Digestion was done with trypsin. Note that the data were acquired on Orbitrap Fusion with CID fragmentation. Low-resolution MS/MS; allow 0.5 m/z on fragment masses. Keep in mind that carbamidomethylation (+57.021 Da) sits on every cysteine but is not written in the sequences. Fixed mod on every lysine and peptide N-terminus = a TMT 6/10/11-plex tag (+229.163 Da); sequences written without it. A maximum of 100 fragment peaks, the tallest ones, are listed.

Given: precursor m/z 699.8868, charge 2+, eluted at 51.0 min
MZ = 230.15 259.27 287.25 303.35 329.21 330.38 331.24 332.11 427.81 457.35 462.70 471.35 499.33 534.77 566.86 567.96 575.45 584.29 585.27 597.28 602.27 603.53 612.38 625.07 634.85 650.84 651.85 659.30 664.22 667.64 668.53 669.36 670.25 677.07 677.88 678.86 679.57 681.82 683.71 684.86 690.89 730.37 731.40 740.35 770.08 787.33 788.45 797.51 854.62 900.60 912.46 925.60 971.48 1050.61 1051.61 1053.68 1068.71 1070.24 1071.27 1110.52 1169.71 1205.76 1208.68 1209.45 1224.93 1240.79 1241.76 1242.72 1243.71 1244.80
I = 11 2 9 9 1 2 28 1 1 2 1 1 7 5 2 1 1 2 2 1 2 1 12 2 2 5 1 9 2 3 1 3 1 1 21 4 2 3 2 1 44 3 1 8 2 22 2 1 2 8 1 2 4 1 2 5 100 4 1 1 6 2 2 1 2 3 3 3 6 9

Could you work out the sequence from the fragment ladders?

The 2+ precursor ion, m/z 699.8868, has neutral mass 1397.759 Da.

The y series is read from the C-terminus and starts from water plus a proton (19.018):
y ion 659.30: +640.28 = an unresolved gap
y ion 730.37: +71.07 = A
y ion 787.33: +56.96 = G
y ion 900.60: +113.27 = L/I
y ion 971.48: +70.88 = A
y ion 1068.71: +97.23 = P
Whole peptide (MH+) minus the last y ion: 330.06 = T with the terminal +229.16

b series, read from the N-terminus, starting from a proton (1.007):
b1 331.24: +330.23 = T with the terminal +229.16
b3 499.33: +168.09 = a gap that may be A + P (this step gives no order)
b4 612.38: +113.05 = L/I
b5 669.36: +56.98 = G
b6 740.35: +70.99 = A
b ion 854.62: +114.27 = perhaps N, or G + G
b ion 925.60: +70.98 = A
b ion 1053.68: +128.08 = Q
What remains between the final b ion and the whole peptide (MH+, less water)? 327.08 = an unresolved gap

From these steps alone: TPALGA[114.27 Da]AQ[327.08 Da]. L stands for leucine or isoleucine, which have the same mass.

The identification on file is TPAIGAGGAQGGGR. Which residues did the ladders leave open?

GG weighs 114.043, for the gap of 114.27.
GGGR weighs 327.166, for the gap of 327.08.
The whole peptide comes to 1397.758 Da, against 1397.759 measured.

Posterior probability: 99%
Explained peaks:
m/z 303.35: a1
m/z 331.24: b1
m/z 499.33: b3
m/z 534.77: y13^2+
m/z 612.38: b4
m/z 659.30: y8
m/z 669.36: b5
m/z 670.25: b5 isotope
m/z 690.89: prec-H2O^2+
m/z 730.37: y9
m/z 731.40: y9 isotope
m/z 740.35: b6
m/z 787.33: y10
m/z 788.45: y10 isotope
m/z 854.62: b8
m/z 900.60: y11
m/z 925.60: b9
m/z 971.48: y12
m/z 1053.68: b10
m/z 1068.71: y13